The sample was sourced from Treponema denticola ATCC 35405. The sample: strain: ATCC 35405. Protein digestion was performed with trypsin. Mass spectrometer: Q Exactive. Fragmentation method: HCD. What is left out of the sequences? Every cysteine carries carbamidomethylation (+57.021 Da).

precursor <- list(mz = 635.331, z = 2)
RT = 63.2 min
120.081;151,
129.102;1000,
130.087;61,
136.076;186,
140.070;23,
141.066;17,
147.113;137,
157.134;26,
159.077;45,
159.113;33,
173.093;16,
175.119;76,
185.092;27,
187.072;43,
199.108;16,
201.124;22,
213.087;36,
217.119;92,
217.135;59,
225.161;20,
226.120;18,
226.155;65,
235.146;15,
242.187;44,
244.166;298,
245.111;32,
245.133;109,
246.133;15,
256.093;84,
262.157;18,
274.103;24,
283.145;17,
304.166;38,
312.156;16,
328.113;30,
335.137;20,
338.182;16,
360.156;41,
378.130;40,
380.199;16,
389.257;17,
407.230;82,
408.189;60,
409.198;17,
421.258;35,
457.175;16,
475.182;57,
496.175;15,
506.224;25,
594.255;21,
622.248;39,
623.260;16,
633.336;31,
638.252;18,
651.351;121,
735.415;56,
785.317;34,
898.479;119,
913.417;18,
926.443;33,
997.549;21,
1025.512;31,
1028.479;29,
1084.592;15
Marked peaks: 147.113 is y1 | 244.166 is y2 | 407.230 is y3 | 651.351 is y5 | 1028.479 is y8 | 242.187 is b2 | 389.257 is b3 | 129.102 is y1-H2O | 130.087 is y1-NH3 | 226.155 is y2-H2O | 506.224 is y8-NH3^2 | 225.161 is b2-NH3 | 328.113 is int(DDP) | 360.156 is int(DPF) | 378.130 is int(FDD) | 408.189 is int(PFY) | 475.182 is int(FDDP) | 120.081 is F immonium | 136.076 is Y immonium
Candidate: IKFDDPFYPK, near certain
Monoisotopic mass: 1268.6441 Da | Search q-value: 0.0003 | Protein match: Conserved domain protein (TDE_0752, Q73PP5) | Location: 179-188 | Taxon: Treponema denticola